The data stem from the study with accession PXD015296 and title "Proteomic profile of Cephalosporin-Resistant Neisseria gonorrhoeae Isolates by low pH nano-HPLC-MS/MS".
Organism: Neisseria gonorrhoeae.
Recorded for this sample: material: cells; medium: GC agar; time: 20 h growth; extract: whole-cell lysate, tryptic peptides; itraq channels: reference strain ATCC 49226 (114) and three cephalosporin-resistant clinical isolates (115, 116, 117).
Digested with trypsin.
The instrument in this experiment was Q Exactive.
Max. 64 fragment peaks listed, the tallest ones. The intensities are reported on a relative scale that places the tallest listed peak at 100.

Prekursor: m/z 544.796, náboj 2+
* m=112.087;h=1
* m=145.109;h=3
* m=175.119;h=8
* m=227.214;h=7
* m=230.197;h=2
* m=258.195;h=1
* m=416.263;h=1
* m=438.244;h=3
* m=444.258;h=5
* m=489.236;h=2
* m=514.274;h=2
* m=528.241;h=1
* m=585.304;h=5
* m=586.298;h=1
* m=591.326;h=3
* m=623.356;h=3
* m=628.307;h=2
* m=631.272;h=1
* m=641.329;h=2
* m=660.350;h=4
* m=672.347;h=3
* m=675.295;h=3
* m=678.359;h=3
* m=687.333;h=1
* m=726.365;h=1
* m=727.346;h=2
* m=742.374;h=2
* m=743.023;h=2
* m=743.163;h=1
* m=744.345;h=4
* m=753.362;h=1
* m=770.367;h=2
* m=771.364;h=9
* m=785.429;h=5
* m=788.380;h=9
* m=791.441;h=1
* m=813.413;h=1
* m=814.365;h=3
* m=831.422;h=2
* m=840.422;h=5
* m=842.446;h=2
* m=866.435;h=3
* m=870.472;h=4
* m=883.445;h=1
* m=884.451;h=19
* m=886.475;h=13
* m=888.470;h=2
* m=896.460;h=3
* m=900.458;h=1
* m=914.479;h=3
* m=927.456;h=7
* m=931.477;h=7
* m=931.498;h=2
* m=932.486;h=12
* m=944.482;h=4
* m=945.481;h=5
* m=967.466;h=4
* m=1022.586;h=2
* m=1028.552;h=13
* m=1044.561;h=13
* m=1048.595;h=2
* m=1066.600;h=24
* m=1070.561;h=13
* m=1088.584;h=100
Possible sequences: no peptide assigned
Precursor neutral mass: 1087.577 Da